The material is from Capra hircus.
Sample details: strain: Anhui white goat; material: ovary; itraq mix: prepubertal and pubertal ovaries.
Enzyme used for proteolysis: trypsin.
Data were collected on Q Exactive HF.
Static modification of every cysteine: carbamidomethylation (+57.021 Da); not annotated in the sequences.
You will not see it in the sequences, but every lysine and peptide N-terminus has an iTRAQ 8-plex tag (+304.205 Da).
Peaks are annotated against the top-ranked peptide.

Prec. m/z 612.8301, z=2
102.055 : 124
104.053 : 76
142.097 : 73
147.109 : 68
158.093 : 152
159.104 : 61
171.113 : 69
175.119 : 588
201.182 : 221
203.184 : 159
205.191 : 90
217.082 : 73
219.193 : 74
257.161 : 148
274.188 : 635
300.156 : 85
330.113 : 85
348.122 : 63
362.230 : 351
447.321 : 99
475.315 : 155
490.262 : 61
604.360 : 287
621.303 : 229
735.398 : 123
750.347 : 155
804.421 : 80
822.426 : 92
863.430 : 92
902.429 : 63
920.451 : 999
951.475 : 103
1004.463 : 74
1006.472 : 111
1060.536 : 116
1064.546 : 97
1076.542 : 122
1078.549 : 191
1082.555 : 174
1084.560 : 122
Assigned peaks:
y1 +R	175.119
y2 +V	274.188
y4 +SE	490.262
y5 +M	621.303
y6 +E	750.347
y7 +I	863.430
b1 +G	362.230
b2 +I	475.315
b3 +E	604.360
b4 +M	735.398
b5 +S	822.426
b6 +E	951.475
y1-17	158.093
y2-17	257.161
b5-18	804.421
a2	447.321
int(SE)	217.082
int(EMS-18)	330.113
int(EMS)	348.122
immonium E	102.055
immonium M	104.053
Best match: GIEMSEVR, almost certain, 99%
PTMs: only the fixed ones; Elemental formula: C44[13C]7H89N14[15N]O17S; Calculated mass: 1223.6487 Da; Precursor error: -2.5 ppm; Intensity explained: 56%; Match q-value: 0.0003; Residues whose order the peaks leave open: none